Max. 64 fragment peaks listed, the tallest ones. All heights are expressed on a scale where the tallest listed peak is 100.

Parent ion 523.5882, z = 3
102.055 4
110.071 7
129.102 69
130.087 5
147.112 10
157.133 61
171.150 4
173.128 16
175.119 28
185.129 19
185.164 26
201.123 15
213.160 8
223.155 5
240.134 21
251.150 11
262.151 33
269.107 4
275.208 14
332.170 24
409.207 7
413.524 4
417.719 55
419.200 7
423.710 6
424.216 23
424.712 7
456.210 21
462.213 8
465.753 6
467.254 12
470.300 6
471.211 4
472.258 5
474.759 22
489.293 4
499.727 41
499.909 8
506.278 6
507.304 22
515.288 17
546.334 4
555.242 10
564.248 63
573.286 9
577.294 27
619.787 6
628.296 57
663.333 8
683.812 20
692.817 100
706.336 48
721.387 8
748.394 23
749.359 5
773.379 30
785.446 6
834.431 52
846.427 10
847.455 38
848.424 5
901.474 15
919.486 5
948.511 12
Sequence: AIEKEGYDCAGTRR
Reliability: 99%
Modified residues: none
Share of listed intensity explained: 41%
Bonds covered: 8 of 13
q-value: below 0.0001
Protein match: Glycosyl transferase family 2 (Amuc_1582, B2ULL5)
Protein positions: 111-124
Assignments:
102.055 4 immonium E
110.071 7 none
129.102 69 none
130.087 5 none
147.112 10 none
157.133 61 a2
171.150 4 none
173.128 16 none
175.119 28 y1
185.129 19 b2
185.164 26 none
201.123 15 none
213.160 8 none
223.155 5 none
240.134 21 none
251.150 11 none
262.151 33 none
269.107 4 none
275.208 14 none
332.170 24 y6++
409.207 7 none
413.524 4 none
417.719 55 none
419.200 7 y11+++
423.710 6 none
424.216 23 none
424.712 7 none
456.210 21 none
462.213 8 y8-H2O++
465.753 6 none
467.254 12 none
470.300 6 none
471.211 4 none
472.258 5 y4-NH3
474.759 22 none
489.293 4 y4
499.727 41 y9++
499.909 8 y13+++
506.278 6 none
507.304 22 none
515.288 17 none
546.334 4 none
555.242 10 y10-H2O++
564.248 63 y10++
573.286 9 none
577.294 27 none
619.787 6 y11-NH3++
628.296 57 y11++
663.333 8 y6
683.812 20 y12-H2O++
692.817 100 y12++
706.336 48 none
721.387 8 none
748.394 23 none
749.359 5 y13++
773.379 30 b7-H2O
785.446 6 none
834.431 52 none
846.427 10 none
847.455 38 none
848.424 5 none
901.474 15 none
919.486 5 none
948.511 12 none

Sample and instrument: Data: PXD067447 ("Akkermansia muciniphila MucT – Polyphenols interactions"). The biological material was derived from Akkermansia muciniphila ATCC BAA-835. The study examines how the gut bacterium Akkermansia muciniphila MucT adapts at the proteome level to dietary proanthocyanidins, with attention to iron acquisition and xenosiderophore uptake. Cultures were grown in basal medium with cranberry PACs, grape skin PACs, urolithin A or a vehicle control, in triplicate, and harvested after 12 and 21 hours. Recorded for this sample: strain: MucT (ATCC BAA-835); material: cells; medium: basal medium; treatment: vehicle control; time: 21 h. The enzyme used for digestion was trypsin. Run on Orbitrap Exploris 480, fragmented with HCD.